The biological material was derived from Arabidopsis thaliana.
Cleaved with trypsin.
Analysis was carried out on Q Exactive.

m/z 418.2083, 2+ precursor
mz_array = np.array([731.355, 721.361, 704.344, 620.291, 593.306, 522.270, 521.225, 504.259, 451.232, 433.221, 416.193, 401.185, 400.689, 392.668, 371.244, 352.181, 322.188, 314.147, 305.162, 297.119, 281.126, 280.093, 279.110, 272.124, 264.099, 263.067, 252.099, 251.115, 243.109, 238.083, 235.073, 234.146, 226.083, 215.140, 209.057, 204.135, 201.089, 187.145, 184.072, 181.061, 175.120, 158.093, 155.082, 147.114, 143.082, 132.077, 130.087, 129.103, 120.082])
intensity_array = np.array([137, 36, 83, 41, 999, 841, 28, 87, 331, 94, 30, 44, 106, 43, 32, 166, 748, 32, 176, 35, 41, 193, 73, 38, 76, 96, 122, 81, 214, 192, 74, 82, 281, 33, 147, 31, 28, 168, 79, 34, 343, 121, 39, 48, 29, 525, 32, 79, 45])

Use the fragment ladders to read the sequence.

Charge 2+ and m/z 418.2083 put the neutral mass of the precursor at 834.402 Da.

Here is the y series, read from the C-terminus and starting from water plus a proton (19.018):
y1 175.120: +156.102 = R
y2 322.188: +147.068 = F
y3 451.232: +129.044 = E
y4 522.270: +71.038 = A
y5 593.306: +71.036 = A
y6 721.361: +128.055 = Q
MH+ - last y ion: 114.05 = N

b-ion ladder, read starting at the N-terminus, from a single proton (1.007):
b2 243.109: +242.102 = a gap, perhaps N + Q
b3 314.147: +71.038 = A

Peptide match NQAAEFR; calc. mass 834.398 Da.

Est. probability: 99%
Labelled peaks: 120.082: Imm-F | 143.082: AA internal | 158.093: y(1)-NH3 | 175.120: y(1) | 201.089: AE internal | 226.083: b(2)-NH3 | 243.109: b(2) | 272.124: AAE internal | 297.119: b(3)-NH3 | 305.162: y(2)-NH3 | 314.147: b(3) | 322.188: y(2) | 352.181: y(6)-H2O^2 | 433.221: y(3)-H2O | 451.232: y(3) | 504.259: y(4)-H2O | 522.270: y(4) | 593.306: y(5) | 704.344: y(6)-NH3 | 721.361: y(6)